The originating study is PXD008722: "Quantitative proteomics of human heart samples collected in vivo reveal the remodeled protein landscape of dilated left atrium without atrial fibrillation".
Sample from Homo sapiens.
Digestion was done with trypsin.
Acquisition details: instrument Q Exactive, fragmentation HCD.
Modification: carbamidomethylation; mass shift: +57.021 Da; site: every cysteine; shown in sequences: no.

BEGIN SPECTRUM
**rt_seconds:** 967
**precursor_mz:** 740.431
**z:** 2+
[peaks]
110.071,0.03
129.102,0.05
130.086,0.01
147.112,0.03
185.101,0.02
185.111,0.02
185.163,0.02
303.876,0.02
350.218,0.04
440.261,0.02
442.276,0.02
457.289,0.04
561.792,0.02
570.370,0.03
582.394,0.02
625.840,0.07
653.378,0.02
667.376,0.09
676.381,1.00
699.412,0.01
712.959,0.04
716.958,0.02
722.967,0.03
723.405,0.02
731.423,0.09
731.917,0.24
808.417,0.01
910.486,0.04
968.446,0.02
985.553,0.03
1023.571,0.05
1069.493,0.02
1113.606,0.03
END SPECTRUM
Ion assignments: 110.071 H immonium; 129.102 y(1)-H2O; 130.086 y(1)-NH3; 147.112 y(1); 185.163 a(2); 350.218 b(3); 440.261 y(4)-NH3; 457.289 y(4); 570.370 y(5); 625.840 y(10)-NH3++; 667.376 b(11)++; 699.412 y(6); 731.423 precursor-H2O++; 731.917 precursor-NH3++; 910.486 b(7); 985.553 y(8)-NH3; 1023.571 b(8); 1113.606 y(9)-NH3
Candidate: VLHQFRELPGRK
Probability: 90%
Alternative assignments: none
Elemental formula: C67H110N22O16
Monoisotopic mass: 1478.8470 Da
Protein's organism: Homo sapiens